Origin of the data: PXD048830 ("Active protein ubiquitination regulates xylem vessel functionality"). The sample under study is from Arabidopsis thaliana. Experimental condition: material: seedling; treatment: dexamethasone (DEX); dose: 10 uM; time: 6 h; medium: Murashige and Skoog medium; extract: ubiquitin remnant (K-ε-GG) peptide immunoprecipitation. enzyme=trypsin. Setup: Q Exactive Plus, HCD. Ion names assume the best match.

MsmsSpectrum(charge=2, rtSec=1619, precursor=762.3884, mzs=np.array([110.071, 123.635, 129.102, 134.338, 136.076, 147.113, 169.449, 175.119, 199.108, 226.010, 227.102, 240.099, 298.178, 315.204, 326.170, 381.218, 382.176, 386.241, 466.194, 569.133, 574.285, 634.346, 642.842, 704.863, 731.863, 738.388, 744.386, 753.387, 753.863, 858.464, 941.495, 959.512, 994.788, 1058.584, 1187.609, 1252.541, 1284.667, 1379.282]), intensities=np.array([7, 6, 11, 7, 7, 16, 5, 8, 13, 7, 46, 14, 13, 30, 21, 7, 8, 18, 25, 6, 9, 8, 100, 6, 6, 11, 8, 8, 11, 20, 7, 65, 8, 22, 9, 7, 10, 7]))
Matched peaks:
y1+ 147.113
y3+ 315.204
y4+ 386.241
y7+ 858.464
y8+ 959.512
y9+ 1058.584
y10+ 1187.609
y11+ 1284.667
y11++ 642.842
b2+ 240.099
b4+ 466.194
y1-H2O+ 129.102
y3-NH3+ 298.178
y8-H2O+ 941.495
precursor-H2O++ 753.387
precursor-NH3++ 753.863
PE-CO internal 199.108
PE internal 227.102
PEV internal 326.170
TTK(gg)E internal 574.285
Match: (pyro)-QQPEVTTK(gg)EAPAK
Confidence in the match: 0.99
PTMs: cyclisation to pyroglutamate on the N-terminus and a diglycine remnant of ubiquitin on K8
Molecular formula: C65H106N18O24
Theoretical neutral mass: 1522.7627 Da
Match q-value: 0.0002